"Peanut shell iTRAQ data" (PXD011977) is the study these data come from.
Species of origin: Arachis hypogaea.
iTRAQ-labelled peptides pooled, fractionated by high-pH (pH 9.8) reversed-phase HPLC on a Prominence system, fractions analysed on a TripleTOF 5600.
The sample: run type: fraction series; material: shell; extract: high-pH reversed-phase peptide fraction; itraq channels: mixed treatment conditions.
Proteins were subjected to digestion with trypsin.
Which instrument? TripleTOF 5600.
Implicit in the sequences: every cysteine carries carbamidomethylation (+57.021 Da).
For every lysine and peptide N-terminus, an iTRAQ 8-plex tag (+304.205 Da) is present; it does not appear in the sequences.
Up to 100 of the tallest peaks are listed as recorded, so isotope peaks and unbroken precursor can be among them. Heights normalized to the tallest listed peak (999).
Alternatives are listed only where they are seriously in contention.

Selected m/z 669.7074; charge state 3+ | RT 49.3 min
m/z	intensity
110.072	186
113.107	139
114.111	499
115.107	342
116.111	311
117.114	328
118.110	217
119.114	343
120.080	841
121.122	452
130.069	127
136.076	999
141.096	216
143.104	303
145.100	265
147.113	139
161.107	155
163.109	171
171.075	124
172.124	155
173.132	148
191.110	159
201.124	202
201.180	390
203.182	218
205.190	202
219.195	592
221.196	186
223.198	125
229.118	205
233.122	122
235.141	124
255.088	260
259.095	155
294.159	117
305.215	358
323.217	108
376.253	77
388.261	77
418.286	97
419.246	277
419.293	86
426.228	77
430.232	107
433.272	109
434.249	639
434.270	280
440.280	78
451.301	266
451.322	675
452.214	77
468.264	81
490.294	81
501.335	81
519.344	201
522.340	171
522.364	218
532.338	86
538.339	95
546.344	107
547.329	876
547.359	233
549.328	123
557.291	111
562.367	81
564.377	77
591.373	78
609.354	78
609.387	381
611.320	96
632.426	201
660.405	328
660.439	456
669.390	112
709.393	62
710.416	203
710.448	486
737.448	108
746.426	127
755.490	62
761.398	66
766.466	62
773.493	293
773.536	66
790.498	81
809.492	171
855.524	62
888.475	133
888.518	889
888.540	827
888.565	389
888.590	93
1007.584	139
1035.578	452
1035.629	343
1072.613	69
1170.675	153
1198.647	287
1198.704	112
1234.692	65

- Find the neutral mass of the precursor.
  Applying (m/z − 1.00728) × 3 yields 2006.100 Da.

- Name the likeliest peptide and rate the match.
  ELLLDFYVTSAK
Reliability: 99%

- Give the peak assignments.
  immonium Y = 136.08 | b2 = 547.33 | b5 = 888.54 | y1 = 451.32 | b1 = 434.25 | tag reporter = 114.11 | y4 = 710.45 | tag reporter = 121.12 | b6 = 1035.58 | y3 = 609.39 | tag reporter = 119.11 | tag reporter = 115.11 | tag reporter = 117.11 | tag reporter = 116.11 | b4 = 773.49 | b7 = 1198.65 | y2 = 522.36 | tag reporter = 118.11 | a2 = 519.34 | a3 = 632.43 | y5 = 809.49 | tag reporter = 113.11 | y3-H2O = 591.37 | b4-H2O = 755.49

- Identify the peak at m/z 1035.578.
  Ion: b6. m/z: 1035.578. Corresponds to the first 6 residues (ELLLDF), charge 1+.

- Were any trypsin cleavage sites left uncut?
  No missed sites.